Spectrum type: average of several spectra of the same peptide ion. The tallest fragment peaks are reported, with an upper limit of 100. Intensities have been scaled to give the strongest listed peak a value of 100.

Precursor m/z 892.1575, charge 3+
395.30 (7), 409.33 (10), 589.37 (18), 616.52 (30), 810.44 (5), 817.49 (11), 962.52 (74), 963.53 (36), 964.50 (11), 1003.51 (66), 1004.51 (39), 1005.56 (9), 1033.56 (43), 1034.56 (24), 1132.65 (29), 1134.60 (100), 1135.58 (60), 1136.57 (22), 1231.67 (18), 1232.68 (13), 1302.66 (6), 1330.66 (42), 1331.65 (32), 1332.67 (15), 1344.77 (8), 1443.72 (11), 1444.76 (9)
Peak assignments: 395.30 y3 +L[+6.0201]EK, 962.52 y8, 1033.56 y9 +A, 1132.65 y10 +V, 1231.67 y11 +V, 1344.77 y12 +I, 589.37 b6, 817.49 b8 +ID, 409.33 b8^2+, 1003.51 b10 +AD, 1134.60 b11 +M, 1330.66 b13 +PV, 1443.72 b14 +I, 1302.66 a13, 616.52 b12^2+ or y11^2+, 963.53 y8 isotope, 1004.51 b10 isotope, 1034.56 y9 isotope, 1232.68 y11 isotope, 1331.65 b13 isotope, 1444.76 b14 isotope
Proposed peptides:
1. HGPLALIDADMPVIVVAPNNELL[+6.0201]EK - confident, 99%
Theoretical neutral mass: 2673.4507 Da | Share of listed intensity explained: 84% | Source protein: Glutamine--fructose-6-phosphate aminotransferase [isomerizing] (glmS, P17169) | Location: 505-529 | Residues the ladder does not order: H1-L6, I7-D8, A9-D10, P12-V13, P18-L22, L23-K25

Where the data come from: Species of origin: Escherichia coli. The fragments were produced by HCD. Expect fragment mass errors of up to 0.5 m/z.